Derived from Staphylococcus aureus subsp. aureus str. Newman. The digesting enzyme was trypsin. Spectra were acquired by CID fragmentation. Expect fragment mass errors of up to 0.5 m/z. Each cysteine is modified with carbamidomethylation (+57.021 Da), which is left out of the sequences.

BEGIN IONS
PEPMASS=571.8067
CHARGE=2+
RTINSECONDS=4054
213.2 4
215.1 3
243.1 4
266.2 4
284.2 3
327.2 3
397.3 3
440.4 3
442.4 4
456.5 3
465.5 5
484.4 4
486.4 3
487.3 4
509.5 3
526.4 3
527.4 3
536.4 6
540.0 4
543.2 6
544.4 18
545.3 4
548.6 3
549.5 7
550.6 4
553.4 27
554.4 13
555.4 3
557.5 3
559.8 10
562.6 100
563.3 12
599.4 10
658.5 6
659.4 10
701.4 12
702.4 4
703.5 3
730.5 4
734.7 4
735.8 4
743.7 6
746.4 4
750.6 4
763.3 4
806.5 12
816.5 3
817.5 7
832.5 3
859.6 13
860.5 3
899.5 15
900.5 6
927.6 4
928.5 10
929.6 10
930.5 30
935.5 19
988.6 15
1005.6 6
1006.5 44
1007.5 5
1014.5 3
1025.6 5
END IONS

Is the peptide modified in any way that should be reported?
Yes. Modification list: a heavy SILAC label on K1 and a heavy SILAC label on K9.

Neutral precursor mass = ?
First m/z − 1.00728, then × 2: 1141.599 Da.

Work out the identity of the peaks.
| m/z | ion |
|---|---|
| 266.2 | y2-H2O |
| 284.2 | y2 |
| 397.3 | y3 |
| 484.4 | b4 |
| 526.4 | y4-H2O |
| 544.4 | y4 |
| 545.3 | y4+i |
| 562.6 | p-H2O²⁺ |
| 599.4 | b5 |
| 659.4 | y5 |
| 746.4 | b6 |
| 806.5 | y6 |
| 859.6 | b7 |
| 860.5 | b7+i |
| 935.5 | y7 |
| 988.6 | b8 |
| 1006.5 | y8 |
| 1007.5 | y8+i |

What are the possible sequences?
* K(+8)AEFDFIEK(+8): confident, 99%

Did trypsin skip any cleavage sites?
None present.